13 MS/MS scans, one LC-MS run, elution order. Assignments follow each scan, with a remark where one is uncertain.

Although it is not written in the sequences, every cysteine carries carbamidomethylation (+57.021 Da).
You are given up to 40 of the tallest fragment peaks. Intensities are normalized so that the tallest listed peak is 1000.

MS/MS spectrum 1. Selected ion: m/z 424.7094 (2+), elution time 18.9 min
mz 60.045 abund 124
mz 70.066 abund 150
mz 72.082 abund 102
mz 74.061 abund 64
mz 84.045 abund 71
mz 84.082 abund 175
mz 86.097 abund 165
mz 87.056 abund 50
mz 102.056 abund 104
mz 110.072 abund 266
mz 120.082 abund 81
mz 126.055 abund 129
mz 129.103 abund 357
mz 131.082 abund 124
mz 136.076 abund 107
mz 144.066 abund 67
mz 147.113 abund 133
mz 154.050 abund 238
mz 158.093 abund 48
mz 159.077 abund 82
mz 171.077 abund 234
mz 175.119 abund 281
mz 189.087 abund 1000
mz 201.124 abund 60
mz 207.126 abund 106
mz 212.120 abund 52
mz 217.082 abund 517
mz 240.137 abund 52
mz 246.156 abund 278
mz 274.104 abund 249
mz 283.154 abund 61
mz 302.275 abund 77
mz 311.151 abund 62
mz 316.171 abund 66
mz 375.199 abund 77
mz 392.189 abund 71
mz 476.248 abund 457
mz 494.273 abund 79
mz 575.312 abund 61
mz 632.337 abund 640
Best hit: SEGVTEAR
Confidence: 95%
Monoisotopic mass: 847.4036 Da
Mass error: +0.8 ppm
Explained intensity: 58%
Ions assigned: 175.119: y1, 246.156: y2, 375.199: y3, 476.248: y4, 575.312: y5, 632.337: y6, 217.082: b2, 274.104: b3, 158.093: y1-NH3, 60.045: a1, 189.087: a2, 201.124: internal VT, 72.082: Imm-V, 74.061: Imm-T, 84.045: Imm-E-H2O, 102.056: Imm-E

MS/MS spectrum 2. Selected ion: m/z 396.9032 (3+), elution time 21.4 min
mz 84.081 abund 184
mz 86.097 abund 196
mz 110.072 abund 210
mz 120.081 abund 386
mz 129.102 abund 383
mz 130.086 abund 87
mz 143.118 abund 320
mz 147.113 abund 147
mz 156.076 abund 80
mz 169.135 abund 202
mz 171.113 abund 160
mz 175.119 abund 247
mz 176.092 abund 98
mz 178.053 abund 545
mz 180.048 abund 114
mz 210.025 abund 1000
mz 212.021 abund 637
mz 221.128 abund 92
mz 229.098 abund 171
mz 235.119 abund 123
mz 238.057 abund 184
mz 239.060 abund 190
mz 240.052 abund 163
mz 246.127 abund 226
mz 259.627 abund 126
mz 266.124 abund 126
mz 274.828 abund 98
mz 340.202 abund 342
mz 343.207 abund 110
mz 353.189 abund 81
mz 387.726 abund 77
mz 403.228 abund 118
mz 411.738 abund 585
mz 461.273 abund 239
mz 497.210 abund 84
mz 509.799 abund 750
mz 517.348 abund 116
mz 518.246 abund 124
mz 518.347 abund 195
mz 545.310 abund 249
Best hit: VAPVHSGPLRR
Confidence: 95%
Monoisotopic mass: 1187.6887 Da
Mass error: -0.8 ppm
Explained intensity: 37%
Ions assigned: 175.119: y1, 343.207: y6²⁺, 411.738: y7²⁺, 461.273: y8²⁺, 509.799: y9²⁺, 340.202: y9³⁺, 545.310: y10²⁺, 171.113: b2, 403.228: y7-NH3²⁺, 143.118: a2, 86.097: Imm-L/I, 110.072: Imm-H

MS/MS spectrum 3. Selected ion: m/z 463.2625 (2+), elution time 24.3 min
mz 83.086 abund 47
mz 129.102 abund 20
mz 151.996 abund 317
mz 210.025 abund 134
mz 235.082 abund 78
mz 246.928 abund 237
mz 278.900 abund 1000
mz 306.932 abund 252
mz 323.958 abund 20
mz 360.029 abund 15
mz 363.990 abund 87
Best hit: GYKLVAM[+15.9949]K
Confidence: 45%
Ions assigned: 129.102: y1-H2O

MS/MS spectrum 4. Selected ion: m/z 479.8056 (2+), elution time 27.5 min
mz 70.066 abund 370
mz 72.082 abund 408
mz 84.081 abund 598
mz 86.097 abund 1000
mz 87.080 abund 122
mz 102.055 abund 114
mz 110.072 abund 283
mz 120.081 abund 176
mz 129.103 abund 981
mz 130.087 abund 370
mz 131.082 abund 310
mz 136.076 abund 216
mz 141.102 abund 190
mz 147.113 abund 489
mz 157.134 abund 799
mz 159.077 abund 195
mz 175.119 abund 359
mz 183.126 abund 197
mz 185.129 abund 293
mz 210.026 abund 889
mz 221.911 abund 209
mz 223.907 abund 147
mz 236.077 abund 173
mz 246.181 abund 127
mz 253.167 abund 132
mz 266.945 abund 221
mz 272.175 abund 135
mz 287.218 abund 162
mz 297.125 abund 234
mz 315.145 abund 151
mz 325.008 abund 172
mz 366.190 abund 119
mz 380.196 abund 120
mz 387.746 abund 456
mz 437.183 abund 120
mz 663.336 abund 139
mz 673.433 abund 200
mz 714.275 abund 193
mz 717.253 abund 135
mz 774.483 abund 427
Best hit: AITGSKILR
Confidence: 45%
Ions assigned: 175.119: y1, 673.433: y6, 774.483: y7, 387.746: y7²⁺, 185.129: b2, 157.134: a2, 84.081: Imm-K-NH3, 86.097: Imm-L/I

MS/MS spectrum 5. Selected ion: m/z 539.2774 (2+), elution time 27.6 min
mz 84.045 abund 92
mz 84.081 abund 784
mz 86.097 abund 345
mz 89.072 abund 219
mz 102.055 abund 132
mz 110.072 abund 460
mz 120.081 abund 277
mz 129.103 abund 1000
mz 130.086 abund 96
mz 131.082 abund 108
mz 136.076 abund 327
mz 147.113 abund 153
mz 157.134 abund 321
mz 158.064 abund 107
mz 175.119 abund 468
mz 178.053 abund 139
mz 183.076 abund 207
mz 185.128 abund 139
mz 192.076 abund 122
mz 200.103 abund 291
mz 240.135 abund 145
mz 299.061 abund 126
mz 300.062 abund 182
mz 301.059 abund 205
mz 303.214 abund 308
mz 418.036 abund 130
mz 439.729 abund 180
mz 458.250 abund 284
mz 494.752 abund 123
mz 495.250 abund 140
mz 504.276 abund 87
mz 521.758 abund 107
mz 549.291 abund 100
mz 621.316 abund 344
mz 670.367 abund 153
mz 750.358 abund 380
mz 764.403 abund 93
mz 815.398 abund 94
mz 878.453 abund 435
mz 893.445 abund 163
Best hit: AQKEYPWR
Confidence: 90%
Monoisotopic mass: 1076.5403 Da
Mass error: -0.1 ppm
Explained intensity: 44%
Ions assigned: 175.119: y1, 458.250: y3, 621.316: y4, 750.358: y5, 878.453: y6, 439.729: y6²⁺, 200.103: b2, 494.752: y7-H2O²⁺, 495.250: y7-NH3²⁺, 183.076: b2-NH3, 84.045: Imm-E-H2O, 84.081: Imm-K-NH3, 102.055: Imm-E, 136.076: Imm-Y

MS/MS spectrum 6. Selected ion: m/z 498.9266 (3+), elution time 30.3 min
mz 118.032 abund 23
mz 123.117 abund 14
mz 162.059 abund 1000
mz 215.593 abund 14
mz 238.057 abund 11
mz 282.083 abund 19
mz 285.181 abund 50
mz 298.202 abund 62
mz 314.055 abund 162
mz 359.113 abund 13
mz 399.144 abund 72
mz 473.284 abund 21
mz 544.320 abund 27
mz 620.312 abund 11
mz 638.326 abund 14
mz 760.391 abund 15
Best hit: not identified

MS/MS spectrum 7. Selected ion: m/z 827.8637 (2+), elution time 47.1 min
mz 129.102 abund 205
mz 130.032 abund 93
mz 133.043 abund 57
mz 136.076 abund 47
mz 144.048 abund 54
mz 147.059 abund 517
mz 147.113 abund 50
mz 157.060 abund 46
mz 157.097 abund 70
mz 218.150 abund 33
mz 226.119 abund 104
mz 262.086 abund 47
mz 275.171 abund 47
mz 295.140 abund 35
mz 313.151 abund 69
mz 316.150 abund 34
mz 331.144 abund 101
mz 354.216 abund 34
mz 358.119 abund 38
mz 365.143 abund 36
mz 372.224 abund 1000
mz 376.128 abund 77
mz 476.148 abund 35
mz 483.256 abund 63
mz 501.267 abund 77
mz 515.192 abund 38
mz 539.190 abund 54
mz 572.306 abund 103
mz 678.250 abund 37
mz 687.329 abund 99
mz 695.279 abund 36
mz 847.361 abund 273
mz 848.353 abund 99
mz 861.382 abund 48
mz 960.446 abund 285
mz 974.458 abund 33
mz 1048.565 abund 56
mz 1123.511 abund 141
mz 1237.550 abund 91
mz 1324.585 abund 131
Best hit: unidentified

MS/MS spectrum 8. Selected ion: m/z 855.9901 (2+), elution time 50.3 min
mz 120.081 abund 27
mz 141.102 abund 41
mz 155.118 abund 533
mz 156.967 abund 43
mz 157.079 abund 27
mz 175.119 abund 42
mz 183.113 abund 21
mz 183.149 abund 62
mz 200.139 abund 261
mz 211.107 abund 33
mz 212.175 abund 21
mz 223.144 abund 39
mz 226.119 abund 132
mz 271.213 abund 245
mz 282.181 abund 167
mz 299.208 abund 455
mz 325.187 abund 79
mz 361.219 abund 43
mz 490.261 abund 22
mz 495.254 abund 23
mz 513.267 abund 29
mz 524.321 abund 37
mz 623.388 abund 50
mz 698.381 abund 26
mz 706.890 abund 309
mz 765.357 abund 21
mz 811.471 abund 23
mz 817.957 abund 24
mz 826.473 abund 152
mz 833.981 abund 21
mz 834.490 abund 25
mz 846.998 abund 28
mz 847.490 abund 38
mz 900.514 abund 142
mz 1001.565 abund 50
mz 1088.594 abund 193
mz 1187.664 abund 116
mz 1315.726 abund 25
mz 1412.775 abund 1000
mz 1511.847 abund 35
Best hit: unassigned

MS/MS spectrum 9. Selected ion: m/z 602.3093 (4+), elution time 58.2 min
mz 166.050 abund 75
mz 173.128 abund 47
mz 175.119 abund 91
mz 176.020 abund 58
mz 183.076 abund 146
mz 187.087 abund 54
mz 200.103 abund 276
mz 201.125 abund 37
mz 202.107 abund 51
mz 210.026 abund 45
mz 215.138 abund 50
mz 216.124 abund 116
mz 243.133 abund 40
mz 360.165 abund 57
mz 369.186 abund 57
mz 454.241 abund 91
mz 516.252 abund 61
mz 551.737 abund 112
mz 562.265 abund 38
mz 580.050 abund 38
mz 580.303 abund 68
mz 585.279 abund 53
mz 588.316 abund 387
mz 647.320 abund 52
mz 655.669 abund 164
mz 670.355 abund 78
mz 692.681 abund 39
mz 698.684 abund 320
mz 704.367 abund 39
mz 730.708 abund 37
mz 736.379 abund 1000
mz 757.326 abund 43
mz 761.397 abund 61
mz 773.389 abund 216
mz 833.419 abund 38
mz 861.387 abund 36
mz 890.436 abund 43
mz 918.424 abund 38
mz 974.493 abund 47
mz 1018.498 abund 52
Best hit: AQLESDTRVLAWEAGREYGVR
Confidence: 90%
Monoisotopic mass: 2405.2088 Da
Mass error: -0.3 ppm
Explained intensity: 63%
Ions assigned: 175.119: y1, 454.241: y8²⁺, 647.320: y11²⁺, 588.316: y15³⁺, 655.669: y17³⁺, 698.684: y18³⁺, 736.379: y19³⁺, 200.103: b2, 692.681: b18³⁺, 1018.498: y9-H2O, 974.493: y17-NH3²⁺, 183.076: b2-NH3, 215.138: internal LE-CO, 243.133: internal LE

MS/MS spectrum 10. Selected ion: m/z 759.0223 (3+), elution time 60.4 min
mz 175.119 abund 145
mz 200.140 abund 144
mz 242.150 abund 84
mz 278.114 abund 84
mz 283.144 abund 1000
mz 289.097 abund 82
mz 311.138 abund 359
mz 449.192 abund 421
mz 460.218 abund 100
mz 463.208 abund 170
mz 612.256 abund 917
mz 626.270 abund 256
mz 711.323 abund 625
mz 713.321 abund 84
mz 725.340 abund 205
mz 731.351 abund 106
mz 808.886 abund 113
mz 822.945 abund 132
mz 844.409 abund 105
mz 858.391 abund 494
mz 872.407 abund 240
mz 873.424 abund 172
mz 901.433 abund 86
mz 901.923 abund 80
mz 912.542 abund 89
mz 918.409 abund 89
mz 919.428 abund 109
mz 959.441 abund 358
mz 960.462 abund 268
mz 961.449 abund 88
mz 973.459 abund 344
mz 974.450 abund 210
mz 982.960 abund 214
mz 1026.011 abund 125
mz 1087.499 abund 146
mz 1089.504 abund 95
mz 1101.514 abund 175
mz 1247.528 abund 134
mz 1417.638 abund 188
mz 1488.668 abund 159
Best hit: no peptide assigned

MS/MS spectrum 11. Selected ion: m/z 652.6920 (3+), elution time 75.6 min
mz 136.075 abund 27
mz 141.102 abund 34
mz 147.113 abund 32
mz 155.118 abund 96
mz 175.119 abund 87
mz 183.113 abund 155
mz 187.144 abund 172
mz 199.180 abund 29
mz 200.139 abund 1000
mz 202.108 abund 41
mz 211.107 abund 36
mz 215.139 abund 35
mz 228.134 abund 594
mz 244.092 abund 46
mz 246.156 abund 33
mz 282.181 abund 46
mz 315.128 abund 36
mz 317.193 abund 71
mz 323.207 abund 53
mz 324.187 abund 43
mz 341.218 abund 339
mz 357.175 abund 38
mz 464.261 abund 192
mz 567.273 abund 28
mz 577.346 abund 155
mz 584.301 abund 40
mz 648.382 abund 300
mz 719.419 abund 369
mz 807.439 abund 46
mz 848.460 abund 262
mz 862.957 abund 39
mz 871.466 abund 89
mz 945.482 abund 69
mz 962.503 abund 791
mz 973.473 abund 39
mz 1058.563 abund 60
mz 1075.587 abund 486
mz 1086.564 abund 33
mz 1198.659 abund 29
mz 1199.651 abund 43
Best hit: none found
Some peaks fit a peptide that may have been co-isolated: NLLNEAAIFAAR, charge 2, m/z 651.86; its peaks: 175.119: y1, 228.134: b2, 246.156: y2, 317.193: y3, 341.218: b3, 464.261: y4, 577.346: y5, 584.301: b5, 648.382: y6, 719.419: y7, 848.460: y8, 962.503: y9, 1075.587: y10

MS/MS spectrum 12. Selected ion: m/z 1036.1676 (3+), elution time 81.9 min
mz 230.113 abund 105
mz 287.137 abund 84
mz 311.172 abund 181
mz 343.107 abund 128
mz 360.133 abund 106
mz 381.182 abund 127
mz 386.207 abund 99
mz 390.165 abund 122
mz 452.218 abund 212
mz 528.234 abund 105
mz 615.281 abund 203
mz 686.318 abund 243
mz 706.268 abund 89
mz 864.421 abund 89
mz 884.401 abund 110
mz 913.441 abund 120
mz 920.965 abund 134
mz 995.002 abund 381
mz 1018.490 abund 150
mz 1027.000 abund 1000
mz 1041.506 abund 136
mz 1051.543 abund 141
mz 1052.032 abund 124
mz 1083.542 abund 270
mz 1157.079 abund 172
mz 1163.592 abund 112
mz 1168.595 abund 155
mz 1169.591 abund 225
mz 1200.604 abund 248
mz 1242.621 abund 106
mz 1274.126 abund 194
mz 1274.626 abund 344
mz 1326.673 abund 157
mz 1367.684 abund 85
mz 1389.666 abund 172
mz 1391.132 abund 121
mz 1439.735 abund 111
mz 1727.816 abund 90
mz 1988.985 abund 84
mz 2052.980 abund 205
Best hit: VTQGCFSFLPD[+14.0157]LSDDQIKQQVAYAM[+15.9949]SK
Confidence: 80%
Not ruled out: VTQGCFSFLPDLSDDQIK[+14.0157]QQVAYAM[+15.9949]SK (10%)
The peaks do not settle the modification site.
Ions assigned under the best match: 381.182: y3, 452.218: y4, 615.281: y5, 686.318: y6, 913.441: y8, 1041.506: y9, 1169.591: y10, 1727.816: y15, 864.421: y15²⁺, 920.965: y16²⁺, 1389.666: y24²⁺, 386.207: b4, 311.172: b3-H2O, 528.234: b5-H2O, 287.137: internal TQG

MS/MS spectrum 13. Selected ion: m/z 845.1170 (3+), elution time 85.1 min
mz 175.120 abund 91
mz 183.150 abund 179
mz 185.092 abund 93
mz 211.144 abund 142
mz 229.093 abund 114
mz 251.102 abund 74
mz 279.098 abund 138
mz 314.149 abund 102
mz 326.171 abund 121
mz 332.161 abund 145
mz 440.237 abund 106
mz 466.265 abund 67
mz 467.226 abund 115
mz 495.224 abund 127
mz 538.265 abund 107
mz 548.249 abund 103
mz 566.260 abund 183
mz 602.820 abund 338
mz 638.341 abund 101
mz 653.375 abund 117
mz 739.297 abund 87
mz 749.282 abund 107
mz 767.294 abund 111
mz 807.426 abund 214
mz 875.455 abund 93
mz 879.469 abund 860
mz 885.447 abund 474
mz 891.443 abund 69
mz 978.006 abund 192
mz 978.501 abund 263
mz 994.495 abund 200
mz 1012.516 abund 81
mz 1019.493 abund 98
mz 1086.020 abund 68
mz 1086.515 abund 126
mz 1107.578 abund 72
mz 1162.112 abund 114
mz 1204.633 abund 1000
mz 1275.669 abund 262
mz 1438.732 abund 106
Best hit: IPPSALPSGFLEAAGLHGSASDILGR
Confidence: 60%
Ions assigned: 175.120: y1, 875.455: y9, 1012.516: y10, 978.006: y20²⁺, 1162.112: y24²⁺, 807.426: y25³⁺, 211.144: b2, 466.265: b5, 994.495: y10-H2O, 1107.578: y11-H2O, 183.150: a2, 978.501: y20²⁺+i

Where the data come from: Species sampled: Ectocarpus siliculosus. Experimental condition: strain: Ec32; material: histones from isolated nuclei; extract: acid-extracted histones, SDS-PAGE gel band, protease digest. The peptides result from digestion with trypsin. Instrument: Q Exactive HF-X (fragmentation by HCD).